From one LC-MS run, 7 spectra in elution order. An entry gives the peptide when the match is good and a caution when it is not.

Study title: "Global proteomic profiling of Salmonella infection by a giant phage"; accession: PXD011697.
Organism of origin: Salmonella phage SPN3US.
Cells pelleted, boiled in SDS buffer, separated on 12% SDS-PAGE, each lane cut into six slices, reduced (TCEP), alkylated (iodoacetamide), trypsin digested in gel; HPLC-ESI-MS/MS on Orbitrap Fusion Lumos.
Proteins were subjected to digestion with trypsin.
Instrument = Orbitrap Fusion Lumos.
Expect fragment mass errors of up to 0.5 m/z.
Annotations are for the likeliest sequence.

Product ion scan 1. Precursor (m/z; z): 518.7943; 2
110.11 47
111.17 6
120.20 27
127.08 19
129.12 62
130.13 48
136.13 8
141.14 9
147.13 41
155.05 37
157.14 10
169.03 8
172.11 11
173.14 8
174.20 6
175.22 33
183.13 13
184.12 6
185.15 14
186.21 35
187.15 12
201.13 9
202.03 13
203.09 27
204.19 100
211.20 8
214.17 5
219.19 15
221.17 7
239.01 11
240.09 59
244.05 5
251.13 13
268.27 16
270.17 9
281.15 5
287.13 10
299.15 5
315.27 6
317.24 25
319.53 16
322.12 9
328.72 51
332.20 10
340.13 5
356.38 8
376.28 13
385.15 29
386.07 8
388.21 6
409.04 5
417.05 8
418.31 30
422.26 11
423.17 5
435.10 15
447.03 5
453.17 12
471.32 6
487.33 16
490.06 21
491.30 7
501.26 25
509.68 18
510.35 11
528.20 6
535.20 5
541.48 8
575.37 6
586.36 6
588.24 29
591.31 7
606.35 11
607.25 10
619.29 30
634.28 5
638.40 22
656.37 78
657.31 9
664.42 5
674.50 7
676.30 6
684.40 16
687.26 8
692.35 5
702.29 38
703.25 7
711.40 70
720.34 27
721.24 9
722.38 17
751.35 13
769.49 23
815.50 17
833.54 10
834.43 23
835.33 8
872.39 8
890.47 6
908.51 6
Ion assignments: imm H = 110.11 | a2+ = 127.08 | y1-H2O+ = 129.12 | y1+ = 147.13 | b2+ = 155.05 | y2-H2O+ = 186.21 | y2+ = 204.19 | a3+ = 240.09 | b3-NH3+ = 251.13 | b3+ = 268.27 | y3-H2O+ = 299.15 | y3+ = 317.24 | y6++ = 328.72 | y4+ = 418.31 | b5-NH3+ = 501.26 | parent-H2O++ = 509.68 | a6+ = 591.31 | b6+ = 619.29 | y6-H2O+ = 638.40 | y6+ = 656.37 | y6+ M+1 = 657.31 | a7+ = 692.35 | b7+ = 720.34 | b7+ M+1 = 721.24 | y7+ = 769.49 | b8-H2O+ = 815.50 | b8+ = 833.54 | b9-H2O+ = 872.39 | b9+ = 890.47
Hits: {"N[Ammonia-loss]GIIHTTIGK": "likely"}

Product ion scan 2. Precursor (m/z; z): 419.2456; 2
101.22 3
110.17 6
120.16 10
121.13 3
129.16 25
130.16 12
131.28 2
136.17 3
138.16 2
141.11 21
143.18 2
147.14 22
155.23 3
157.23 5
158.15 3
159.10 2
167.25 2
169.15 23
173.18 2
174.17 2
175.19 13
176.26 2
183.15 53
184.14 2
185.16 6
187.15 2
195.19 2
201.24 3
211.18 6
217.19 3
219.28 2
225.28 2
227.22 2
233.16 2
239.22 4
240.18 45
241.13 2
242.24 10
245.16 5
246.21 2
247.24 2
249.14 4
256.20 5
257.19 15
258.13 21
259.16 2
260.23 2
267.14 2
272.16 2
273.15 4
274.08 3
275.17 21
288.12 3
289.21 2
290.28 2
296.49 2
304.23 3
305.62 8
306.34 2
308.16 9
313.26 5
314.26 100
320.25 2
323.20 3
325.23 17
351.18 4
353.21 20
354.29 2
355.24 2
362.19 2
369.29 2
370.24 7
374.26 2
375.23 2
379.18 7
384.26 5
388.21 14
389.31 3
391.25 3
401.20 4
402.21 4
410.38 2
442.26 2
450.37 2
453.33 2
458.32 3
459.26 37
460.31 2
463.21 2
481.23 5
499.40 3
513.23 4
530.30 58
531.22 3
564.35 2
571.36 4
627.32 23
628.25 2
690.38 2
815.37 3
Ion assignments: y1-H2O+ = 129.16 | y1+ = 147.14 | a2+ = 183.15 | b2+ = 211.18 | y2-H2O+ = 257.19 | y2-NH3+ = 258.13 | y2+ = 275.17 | b3+ = 308.16 | y6++ = 314.26 | y3-H2O+ = 370.24 | b4+ = 379.18 | y3+ = 388.21 | y3+ M+1 = 389.31 | b5+ = 450.37 | y4+ = 459.26 | y4+ M+1 = 460.31 | y5+ = 530.30 | y5+ M+1 = 531.22 | y6+ = 627.32 | y6+ M+1 = 628.25
Hits: {"[Glu->pyro-Glu]-EVPAAIQK": "likely"}

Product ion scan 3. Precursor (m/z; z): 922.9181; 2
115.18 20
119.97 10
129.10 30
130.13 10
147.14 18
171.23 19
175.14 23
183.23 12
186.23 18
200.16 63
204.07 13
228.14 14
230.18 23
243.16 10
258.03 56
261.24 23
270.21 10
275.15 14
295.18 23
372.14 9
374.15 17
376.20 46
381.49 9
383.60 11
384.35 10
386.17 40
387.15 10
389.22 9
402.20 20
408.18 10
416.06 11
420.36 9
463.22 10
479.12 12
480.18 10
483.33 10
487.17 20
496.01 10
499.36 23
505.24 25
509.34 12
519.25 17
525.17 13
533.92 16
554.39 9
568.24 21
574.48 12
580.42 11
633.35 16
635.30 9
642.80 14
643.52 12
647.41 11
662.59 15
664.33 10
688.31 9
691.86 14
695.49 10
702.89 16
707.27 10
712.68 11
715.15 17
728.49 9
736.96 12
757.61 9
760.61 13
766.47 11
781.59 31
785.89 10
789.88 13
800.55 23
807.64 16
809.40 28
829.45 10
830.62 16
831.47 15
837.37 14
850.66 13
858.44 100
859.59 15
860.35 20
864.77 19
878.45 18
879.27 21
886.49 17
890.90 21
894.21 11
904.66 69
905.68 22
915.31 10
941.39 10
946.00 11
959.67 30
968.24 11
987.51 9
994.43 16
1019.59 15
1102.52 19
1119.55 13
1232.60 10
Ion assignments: y1-H2O+ = 129.10 | y1+ = 147.14 | a2+ = 200.16 | y2+ = 204.07 | b2+ = 228.14 | y3-H2O+ = 243.16 | y3+ = 261.24 | y4+ = 376.20 | y5+ = 505.24 | y6+ = 633.35 | y14++ = 809.40 | y8+ = 858.44 | y8+ M+1 = 859.59 | b7+ = 886.49 | b8+ = 987.51 | y10-NH3+ = 1102.52 | y10+ = 1119.55 | y11+ = 1232.60
Hits: {"NIPC[Carbamidomethyl]QLC[Carbamidomethyl]TPQQEN[Deamidated]GGK": "confident"}
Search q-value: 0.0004
Residues the ladder does not order: N1-I2, P3-Q5, P9-Q10

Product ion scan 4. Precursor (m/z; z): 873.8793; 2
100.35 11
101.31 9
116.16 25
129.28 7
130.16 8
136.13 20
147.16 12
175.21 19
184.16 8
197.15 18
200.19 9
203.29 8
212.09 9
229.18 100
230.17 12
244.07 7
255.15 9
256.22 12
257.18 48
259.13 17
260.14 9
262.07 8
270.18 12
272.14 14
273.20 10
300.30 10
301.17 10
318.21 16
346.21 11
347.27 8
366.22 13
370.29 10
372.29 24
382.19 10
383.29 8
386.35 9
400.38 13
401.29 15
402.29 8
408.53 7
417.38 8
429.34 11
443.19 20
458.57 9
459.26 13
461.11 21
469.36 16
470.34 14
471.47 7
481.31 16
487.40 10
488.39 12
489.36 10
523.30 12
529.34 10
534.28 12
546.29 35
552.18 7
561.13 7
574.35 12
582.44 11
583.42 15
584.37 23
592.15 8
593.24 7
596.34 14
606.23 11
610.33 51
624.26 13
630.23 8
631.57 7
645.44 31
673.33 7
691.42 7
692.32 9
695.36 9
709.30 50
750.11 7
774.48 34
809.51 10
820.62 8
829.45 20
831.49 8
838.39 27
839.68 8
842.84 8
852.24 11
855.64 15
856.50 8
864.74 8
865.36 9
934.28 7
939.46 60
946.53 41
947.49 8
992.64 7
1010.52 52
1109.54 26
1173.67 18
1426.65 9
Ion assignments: imm Y = 136.13 | y1+ = 175.21 | a2+ = 229.18 | y2-H2O+ = 244.07 | b2+ = 257.18 | y2+ = 262.07 | b3+ = 372.29 | b4+ = 459.26 | y4+ = 523.30 | a5+ = 546.29 | b5+ = 574.35 | y5+ = 610.33 | y6-H2O+ = 691.42 | y6-NH3+ = 692.32 | y6+ = 709.30 | y7+ = 838.39 | y8+ = 939.46 | y9-H2O+ = 992.64 | y9+ = 1010.52 | a10+ = 1109.54 | y10+ = 1173.67
Hits: {"IE[Methyl]DSDYATEVSNM[Oxidation]SR": "probable"}
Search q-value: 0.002
Residues the ladder does not order: I1-E2, N12-M13

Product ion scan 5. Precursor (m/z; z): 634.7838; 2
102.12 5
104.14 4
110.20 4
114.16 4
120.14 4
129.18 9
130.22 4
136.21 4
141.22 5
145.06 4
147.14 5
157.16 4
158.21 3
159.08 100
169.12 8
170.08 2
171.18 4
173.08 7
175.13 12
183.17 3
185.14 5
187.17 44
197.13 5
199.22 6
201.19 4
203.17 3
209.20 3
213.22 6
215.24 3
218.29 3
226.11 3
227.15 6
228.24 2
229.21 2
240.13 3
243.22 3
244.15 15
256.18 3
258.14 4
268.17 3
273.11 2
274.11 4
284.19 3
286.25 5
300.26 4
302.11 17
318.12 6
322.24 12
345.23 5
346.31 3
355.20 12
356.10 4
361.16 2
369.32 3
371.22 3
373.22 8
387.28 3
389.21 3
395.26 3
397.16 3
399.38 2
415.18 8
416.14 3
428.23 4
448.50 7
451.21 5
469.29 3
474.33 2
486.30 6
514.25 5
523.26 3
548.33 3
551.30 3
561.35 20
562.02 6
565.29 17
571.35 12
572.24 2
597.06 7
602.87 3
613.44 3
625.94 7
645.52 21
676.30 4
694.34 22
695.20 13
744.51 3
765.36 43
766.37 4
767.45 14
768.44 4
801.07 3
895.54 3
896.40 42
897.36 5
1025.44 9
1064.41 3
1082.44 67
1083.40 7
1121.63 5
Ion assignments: imm M = 104.14 | imm F = 120.14 | y1-H2O+ = 157.16 | a2+ = 159.08 | b2-H2O+ = 169.12 | y1+ = 175.13 | b2+ = 187.17 | b3-H2O+ = 226.11 | b3+ = 244.15 | y2+ = 322.24 | a4+ = 345.23 | b4-H2O+ = 355.20 | b4-H2O+ M+1 = 356.10 | b4+ = 373.22 | y3+ = 451.21 | b5-H2O+ = 486.30 | y4+ = 565.29 | y5+ = 694.34 | y6+ = 765.36 | y6+ M+1 = 766.37 | y7+ = 896.40 | y7+ M+1 = 897.36 | y8+ = 1025.44 | y9+ = 1082.44 | y9+ M+1 = 1083.40
Hits: {"SVGEMAENQ[Deamidated]FR": "probable"}
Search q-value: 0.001
Residues the ladder does not order: S1-V2

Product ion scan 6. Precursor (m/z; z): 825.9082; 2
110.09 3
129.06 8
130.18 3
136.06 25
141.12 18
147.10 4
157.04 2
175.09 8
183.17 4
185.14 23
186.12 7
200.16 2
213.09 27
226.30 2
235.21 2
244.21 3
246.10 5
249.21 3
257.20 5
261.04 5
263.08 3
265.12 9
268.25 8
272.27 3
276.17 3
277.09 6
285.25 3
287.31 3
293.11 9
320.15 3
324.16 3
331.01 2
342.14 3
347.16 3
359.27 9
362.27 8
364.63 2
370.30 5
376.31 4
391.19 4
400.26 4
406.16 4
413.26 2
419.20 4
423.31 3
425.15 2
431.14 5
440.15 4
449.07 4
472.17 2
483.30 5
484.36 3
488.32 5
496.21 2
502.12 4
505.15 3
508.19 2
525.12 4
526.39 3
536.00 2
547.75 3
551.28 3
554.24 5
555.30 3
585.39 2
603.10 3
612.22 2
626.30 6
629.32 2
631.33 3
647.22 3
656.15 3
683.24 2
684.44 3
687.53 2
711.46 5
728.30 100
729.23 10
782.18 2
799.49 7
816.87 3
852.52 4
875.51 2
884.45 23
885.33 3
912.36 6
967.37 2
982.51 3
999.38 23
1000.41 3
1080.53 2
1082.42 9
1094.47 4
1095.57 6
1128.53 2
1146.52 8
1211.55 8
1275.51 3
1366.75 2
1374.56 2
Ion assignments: imm Y = 136.06 | y1-H2O+ = 157.04 | y1+ = 175.09 | a2+ = 185.14 | b2+ = 213.09 | y2+ = 246.10 | y3-NH3+ = 342.14 | y3+ = 359.27 | b3+ = 376.31 | b4+ = 505.15 | y5+ = 631.33 | y6+ = 728.30 | y6+ M+1 = 729.23 | y8+ = 884.45 | y8+ M+1 = 885.33 | y9-NH3+ = 982.51 | y9+ = 999.38 | y9+ M+1 = 1000.41 | y10-H2O+ = 1128.53 | y10+ = 1146.52 | y11+ = 1275.51
Hits: {"VLYEM[Oxidation]DGVPEE[Methyl]LAR": "possible", "VLYEM[Oxidation]DGVPE[Methyl]ELAR": "unlikely"}
Localization is not certain.

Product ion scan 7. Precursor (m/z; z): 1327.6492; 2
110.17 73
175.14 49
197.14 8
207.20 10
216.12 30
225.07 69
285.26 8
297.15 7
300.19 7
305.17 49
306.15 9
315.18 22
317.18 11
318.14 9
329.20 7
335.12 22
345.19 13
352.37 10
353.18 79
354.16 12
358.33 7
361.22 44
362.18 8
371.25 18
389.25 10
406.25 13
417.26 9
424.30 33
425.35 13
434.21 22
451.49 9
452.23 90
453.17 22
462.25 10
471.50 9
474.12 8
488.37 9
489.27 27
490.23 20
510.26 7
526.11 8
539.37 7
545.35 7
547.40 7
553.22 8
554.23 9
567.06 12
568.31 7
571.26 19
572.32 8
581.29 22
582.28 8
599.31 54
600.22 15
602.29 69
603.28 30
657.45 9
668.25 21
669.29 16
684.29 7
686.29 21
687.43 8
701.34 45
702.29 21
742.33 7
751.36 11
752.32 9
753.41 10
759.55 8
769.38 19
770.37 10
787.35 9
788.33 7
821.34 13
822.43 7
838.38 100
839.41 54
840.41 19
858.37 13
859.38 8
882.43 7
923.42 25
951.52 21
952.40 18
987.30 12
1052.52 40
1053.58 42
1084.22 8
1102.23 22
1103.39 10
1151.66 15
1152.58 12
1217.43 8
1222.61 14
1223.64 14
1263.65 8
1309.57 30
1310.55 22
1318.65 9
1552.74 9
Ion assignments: y1+ = 175.14 | a2+ = 197.14 | b2+ = 225.07 | b3-H2O+ = 335.12 | b3+ = 353.18 | b3+ M+1 = 354.16 | y3+ = 361.22 | y3+ M+1 = 362.18 | a4+ = 424.30 | b4-H2O+ = 434.21 | b4+ = 452.23 | b4+ M+1 = 453.17 | y4+ = 489.27 | a5+ = 571.26 | b5-H2O+ = 581.29 | b5+ = 599.31 | b5+ M+1 = 600.22 | y5+ = 602.29 | y5+ M+1 = 603.28 | b6-H2O+ = 668.25 | y6-NH3+ = 684.29 | b6+ = 686.29 | b6+ M+1 = 687.43 | y6+ = 701.34 | y6+ M+1 = 702.29 | b7-H2O+ = 769.38 | b7+ = 787.35 | y7+ = 838.38 | y7+ M+1 = 839.41 | b8+ = 858.37 | b8+ M+1 = 859.38 | y8+ = 951.52 | b9+ = 987.30 | y9+ = 1052.52 | y20++ = 1102.23 | y10+ = 1151.66 | y10+ M+1 = 1152.58 | b11+ = 1217.43 | y11+ = 1222.61 | y12+ = 1309.57 | y12+ M+1 = 1310.55 | parent-H2O++ = 1318.65 | y14+ = 1552.74
Hits: {"HSQVFSTAEDN[Deamidated]QSAVTIHVLQGER": "possible", "HSQVFSTAEDNQ[Deamidated]SAVTIHVLQGER": "unlikely", "HSQVFSTAEDNQSAVTIHVLQ[Deamidated]GER": "unlikely"}
Localization is not certain.